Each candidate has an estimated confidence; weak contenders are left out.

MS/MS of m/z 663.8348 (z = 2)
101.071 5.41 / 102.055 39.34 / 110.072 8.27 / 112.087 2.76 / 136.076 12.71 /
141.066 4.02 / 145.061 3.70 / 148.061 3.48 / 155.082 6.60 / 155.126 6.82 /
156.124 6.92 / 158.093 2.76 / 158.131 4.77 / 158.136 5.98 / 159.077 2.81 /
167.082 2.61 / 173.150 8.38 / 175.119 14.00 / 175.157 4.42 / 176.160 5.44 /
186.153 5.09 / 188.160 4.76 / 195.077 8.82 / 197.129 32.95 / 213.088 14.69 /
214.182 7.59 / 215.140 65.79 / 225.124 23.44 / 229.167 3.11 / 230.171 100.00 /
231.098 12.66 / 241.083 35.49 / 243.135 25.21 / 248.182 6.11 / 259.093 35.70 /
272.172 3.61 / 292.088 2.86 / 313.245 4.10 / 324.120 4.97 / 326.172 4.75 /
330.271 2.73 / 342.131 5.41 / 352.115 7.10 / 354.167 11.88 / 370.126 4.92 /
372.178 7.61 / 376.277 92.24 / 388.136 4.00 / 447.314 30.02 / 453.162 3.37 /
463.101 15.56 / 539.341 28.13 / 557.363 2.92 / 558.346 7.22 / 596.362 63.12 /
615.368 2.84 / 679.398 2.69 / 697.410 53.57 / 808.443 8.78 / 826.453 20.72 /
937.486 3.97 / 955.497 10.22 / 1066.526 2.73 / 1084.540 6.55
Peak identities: 376.277 -> y1 | 539.341 -> y2 | 596.362 -> y3 | 697.410 -> y4 | 826.453 -> y5 | 955.497 -> y6 | 1084.540 -> y7 | 243.135 -> b2 | 372.178 -> b3 | 679.398 -> y4-H2O | 808.443 -> y5-H2O | 937.486 -> y6-H2O | 1066.526 -> y7-H2O | 225.124 -> b2-H2O | 354.167 -> b3-H2O | 102.055 -> a1 | 215.140 -> a2 | 141.066 -> int. TG-H2O | 159.077 -> int. TG | 213.088 -> int. ET-H2O | 231.098 -> int. ET | 241.083 -> int. EE-H2O | 259.093 -> int. EE | 370.126 -> int. EEE-H2O | 388.136 -> int. EEE | 136.076 -> Imm-Y | 230.171 -> cleaved tag
Sequence: ELEEETGYK[+229.1629]
Probability correct: 0.99
Lower-ranked matches: none found
Modified residues: a TMT 6/10/11-plex tag on K9 | Calculated monoisotopic mass: 1325.6554 Da | Matched intensity: 73% | Bonds covered: 7 of 8 | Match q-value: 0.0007 | From protein: ADP-sugar pyrophosphatase (NUDT5, Q9UKK9) | Location: 112-120 | Taxon: Homo sapiens | Residues the ladder does not order: E1-L2

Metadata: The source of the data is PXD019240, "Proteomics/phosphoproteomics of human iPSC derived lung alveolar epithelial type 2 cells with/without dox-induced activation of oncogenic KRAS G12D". The sample was sourced from Homo sapiens. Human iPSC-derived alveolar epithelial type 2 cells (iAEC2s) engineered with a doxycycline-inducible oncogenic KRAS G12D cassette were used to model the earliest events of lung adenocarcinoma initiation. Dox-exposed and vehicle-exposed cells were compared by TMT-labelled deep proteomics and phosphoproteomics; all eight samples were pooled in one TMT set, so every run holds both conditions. The protease used was trypsin. Note that the instrument was Q Exactive HF-X. Processing: isotope clusters collapsed and converted to charge 1; other peaks left as measured.